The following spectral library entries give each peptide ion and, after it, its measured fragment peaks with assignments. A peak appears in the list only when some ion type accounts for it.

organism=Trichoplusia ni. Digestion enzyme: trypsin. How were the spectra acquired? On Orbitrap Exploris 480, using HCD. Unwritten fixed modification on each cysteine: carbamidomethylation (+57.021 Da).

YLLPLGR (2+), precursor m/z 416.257
mz[136.0766]=81 Y immonium
mz[158.0936]=2 y1-NH3
mz[175.1202]=8 y1
mz[183.1503]=8 LP-CO internal
mz[211.1452]=6 LP internal
mz[215.1148]=2 y2-NH3
mz[221.6436]=22 y4²⁺
mz[232.1416]=3 y2
mz[249.1611]=80 a2
mz[268.1667]=2 PLG internal
mz[277.1562]=37 b2
mz[278.1862]=1 y5²⁺
mz[324.2290]=1 LLP internal
mz[328.1995]=3 y3-NH3
mz[345.2264]=8 y3
mz[424.2685]=5 y4-H2O
mz[425.2526]=8 y4-NH3
mz[442.2795]=100 y4
mz[538.3425]=2 y5-NH3
mz[555.3647]=64 y5
mz[668.4493]=15 y6
Confidence: 0.99